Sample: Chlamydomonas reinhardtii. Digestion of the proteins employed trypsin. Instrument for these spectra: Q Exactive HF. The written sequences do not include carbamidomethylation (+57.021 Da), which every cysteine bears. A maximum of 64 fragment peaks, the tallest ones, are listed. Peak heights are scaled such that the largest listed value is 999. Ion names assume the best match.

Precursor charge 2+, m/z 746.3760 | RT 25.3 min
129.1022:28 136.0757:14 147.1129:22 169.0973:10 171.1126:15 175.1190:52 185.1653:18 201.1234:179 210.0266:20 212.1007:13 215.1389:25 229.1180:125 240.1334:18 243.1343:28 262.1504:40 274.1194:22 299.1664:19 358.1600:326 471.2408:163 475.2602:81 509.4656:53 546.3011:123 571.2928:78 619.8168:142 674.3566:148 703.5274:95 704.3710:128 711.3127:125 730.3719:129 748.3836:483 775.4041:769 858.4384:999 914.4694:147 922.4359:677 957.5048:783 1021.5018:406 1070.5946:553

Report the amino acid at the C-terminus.
Arginine [R].

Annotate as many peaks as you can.
| m/z | ion |
|---|---|
| 175.12 | y1 |
| 262.15 | y2 |
| 475.26 | y4 |
| 546.30 | y5 |
| 674.36 | y6 |
| 775.40 | y7 |
| 922.44 | y8 |
| 1021.50 | y9 |
| 229.12 | b2 |
| 358.16 | b3 |
| 471.24 | b4 |
| 858.44 | y8-CH4SO |
| 957.50 | y9-CH4SO |
| 1070.59 | y10-CH4SO |
| 201.12 | a2 |
| 215.14 | internal IE-CO |
| 243.13 | internal IE |

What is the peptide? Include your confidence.
DIELVM[Oxidation]TQANVSR [99%]

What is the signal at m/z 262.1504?
The m/z 262.1504 peak is y2, meaning the last 2 residues (SR), charge 1+.